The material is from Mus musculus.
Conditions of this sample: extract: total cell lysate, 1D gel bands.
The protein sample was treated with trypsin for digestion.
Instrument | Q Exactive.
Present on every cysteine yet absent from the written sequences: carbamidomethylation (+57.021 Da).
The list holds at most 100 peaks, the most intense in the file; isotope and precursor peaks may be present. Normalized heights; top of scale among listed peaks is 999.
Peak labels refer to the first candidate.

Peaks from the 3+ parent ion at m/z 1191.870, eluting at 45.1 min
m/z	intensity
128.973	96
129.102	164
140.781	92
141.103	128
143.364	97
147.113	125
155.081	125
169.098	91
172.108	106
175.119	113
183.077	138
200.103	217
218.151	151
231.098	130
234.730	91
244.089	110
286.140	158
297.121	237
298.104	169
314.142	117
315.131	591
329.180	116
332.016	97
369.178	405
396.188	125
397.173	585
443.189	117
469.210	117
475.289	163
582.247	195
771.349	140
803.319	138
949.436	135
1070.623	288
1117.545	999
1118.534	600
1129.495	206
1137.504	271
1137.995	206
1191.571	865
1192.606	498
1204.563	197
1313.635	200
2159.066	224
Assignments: y10 = 1117.545 | b3 = 315.131 | b4-17 = 397.173 | y21(2+) = 1137.504 | b3-18 = 297.121 | b2 = 200.103 | y11 = 1204.563 | b6-18 = 582.247 | b3-17 = 298.104 | y1-18 = 129.102 | y4 = 475.289 | int(ADV) = 286.140 | y2 = 218.151 | b2-17 = 183.077 | y8 = 949.436 | int(TE) = 231.098 | int(PA-28) = 141.103 | b4-18 = 396.188 | y1 = 147.113 | int(ADQQ) = 443.189 | y3-18 = 329.180 | a2 = 172.108 | int(PA) = 169.098
Candidate peptides:
#1 QADVADQQTTELPAENGETENQSPASEEEKEAK - very likely, 90%
Modified residues: none | Molecular formula: C144H229N41O65 | Monoisotopic mass: 3572.5874 Da | Intensity explained: 52% | Backbone bonds with an ion: 9 of 32 | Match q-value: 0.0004 | Organism: Mus musculus | Neutral mass: 3572.588 Da | Stretches of unproven order: Q1-A2, V4-L12, P13-Q22, P24-A25, S26-E29, K30-E31